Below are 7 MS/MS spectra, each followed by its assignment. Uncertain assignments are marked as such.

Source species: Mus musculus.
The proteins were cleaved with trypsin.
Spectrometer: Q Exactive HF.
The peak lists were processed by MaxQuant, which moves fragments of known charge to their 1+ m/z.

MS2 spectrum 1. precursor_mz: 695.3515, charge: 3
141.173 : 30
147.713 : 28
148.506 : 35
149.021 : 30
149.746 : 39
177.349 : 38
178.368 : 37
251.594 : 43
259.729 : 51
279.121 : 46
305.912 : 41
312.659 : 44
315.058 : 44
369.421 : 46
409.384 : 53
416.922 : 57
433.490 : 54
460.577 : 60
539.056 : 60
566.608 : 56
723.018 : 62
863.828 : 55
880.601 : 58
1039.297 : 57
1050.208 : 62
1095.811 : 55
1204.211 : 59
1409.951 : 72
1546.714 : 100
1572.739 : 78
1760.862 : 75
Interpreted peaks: 1572.739 y14, 312.659 y6-NH3++
Match: KAPQSANWTSTDRAPSNPR
Match confidence: 0.20
Lower-ranked matches: LHRQEMTPAQPP(ox)GSSFQR with an M+1 precursor, probability 0.10; LHRQEM(ox)TPAQPPGSSFQR with an M+1 precursor, probability 0.10; another sequence or form, probability 0.60

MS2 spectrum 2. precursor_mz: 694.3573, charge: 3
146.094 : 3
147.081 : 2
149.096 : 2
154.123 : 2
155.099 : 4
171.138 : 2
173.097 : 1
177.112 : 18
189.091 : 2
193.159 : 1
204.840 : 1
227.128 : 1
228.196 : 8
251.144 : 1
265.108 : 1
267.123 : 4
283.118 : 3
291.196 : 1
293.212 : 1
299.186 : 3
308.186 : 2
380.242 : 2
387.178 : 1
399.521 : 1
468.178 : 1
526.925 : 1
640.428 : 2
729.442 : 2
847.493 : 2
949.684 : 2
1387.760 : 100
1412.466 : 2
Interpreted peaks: -
Match: no peptide assigned

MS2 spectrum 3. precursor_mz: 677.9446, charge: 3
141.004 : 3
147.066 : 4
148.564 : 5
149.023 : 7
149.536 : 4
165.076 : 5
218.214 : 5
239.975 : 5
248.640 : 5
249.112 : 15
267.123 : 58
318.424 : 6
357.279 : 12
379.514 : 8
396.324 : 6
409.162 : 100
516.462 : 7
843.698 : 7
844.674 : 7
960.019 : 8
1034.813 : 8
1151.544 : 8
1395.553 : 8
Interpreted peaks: -
Match: MMMYYPGIVSC(cam)DSVTYD
Match confidence: 0.30
Lower-ranked matches: another sequence or form, probability 0.70

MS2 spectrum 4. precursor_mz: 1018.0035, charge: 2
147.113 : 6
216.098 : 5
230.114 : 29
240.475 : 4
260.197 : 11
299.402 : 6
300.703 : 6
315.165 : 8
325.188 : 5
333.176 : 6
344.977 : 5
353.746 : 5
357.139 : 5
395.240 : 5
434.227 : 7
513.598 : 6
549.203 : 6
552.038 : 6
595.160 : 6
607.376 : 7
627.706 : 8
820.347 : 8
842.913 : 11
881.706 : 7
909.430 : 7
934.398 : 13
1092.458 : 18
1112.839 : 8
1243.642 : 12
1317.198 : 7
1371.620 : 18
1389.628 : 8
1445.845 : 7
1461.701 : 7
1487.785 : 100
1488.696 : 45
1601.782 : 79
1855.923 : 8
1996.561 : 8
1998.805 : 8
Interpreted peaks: 333.176 y3, 434.227 y4, 820.347 b6, 934.398 b7, 1092.458 b9, 1389.628 b12, 1488.696 b13, 1601.782 b14, 315.165 y3-H2O, 1371.620 b12-H2O, 842.913 b15-H2O++, 216.098 int. NT, 230.114 int. TQ
Match: REEEEFNTGPLSVLTQSV
Match confidence: 0.90

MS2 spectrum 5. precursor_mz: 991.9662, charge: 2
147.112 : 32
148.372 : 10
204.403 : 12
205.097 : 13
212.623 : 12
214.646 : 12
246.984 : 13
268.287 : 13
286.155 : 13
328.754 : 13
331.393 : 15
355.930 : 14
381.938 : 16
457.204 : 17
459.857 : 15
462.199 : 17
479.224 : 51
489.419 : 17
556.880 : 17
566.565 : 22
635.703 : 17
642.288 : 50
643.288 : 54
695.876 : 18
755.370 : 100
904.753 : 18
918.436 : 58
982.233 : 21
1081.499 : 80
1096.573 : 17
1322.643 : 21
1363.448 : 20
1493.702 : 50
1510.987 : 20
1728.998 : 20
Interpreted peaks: 147.112 y1, 479.224 y3, 642.288 y4, 755.370 y5, 918.436 y6, 1081.499 y7, 1322.643 y9, 1493.702 y11, 205.097 b2, 462.199 y3-NH3, 643.288 b7-H2O
Match: FGIGDGNLQYYLYNW(diox)K
Match confidence: 0.90

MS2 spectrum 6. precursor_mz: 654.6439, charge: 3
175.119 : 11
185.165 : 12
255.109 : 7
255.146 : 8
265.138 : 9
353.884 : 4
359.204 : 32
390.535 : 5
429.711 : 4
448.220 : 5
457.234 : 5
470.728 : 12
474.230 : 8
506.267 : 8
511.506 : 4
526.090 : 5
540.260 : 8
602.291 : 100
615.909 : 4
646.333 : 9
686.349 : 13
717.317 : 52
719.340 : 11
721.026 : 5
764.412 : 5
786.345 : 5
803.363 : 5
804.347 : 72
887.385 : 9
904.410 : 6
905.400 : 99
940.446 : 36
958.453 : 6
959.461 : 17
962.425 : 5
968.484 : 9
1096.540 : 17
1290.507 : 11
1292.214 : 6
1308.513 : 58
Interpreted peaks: 175.119 y1, 359.204 y3, 474.230 y4, 602.291 y6, 717.317 y7, 804.347 y8, 905.400 y9, 686.349 b7, 958.453 b10, 255.146 y2-NH3, 786.345 y8-H2O, 887.385 y9-H2O, 940.446 b10-H2O, 470.728 b10-H2O++
Match: KGTENGVNGTVTSN(deam)GADSPR
Match confidence: 0.90

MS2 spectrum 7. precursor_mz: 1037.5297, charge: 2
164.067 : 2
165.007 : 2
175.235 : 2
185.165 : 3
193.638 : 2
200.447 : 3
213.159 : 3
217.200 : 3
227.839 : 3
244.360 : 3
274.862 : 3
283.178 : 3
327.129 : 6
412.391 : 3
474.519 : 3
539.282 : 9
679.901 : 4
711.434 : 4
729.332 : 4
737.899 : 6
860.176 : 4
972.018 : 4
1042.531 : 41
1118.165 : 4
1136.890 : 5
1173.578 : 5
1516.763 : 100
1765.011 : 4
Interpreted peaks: 1042.531 y9, 1173.578 y10, 1516.763 y13, 213.159 b2, 539.282 b5-H2O, 185.165 a2
Match: IVNTEPFVMPWQAAQDVK with an M+1 precursor
Match confidence: 0.60
Lower-ranked matches: another sequence or form, probability 0.40